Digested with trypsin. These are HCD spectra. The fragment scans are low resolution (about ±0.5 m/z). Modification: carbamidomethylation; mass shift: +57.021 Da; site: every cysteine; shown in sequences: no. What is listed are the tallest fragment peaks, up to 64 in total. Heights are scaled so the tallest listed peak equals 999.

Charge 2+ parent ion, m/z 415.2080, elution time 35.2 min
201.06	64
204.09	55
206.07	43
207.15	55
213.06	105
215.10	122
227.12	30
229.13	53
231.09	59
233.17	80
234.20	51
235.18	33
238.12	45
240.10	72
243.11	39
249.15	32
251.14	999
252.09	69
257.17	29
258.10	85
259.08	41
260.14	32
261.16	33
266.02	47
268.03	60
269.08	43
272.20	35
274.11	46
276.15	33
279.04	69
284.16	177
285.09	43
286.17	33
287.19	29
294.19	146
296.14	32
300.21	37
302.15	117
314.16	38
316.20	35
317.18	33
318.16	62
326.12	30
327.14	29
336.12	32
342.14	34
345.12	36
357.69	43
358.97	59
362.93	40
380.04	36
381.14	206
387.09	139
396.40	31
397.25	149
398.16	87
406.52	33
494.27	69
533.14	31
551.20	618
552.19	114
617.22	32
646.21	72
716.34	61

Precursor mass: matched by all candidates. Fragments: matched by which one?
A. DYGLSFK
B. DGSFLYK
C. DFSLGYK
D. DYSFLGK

The answer is A.

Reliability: firm, 98%
Peak identities:
ion	m/z
a2+	251.14
b2+	279.04
y2+	294.19
b3+	336.12
y3+	381.14
y4+	494.27
y5+	551.20
y5+ isotope	552.19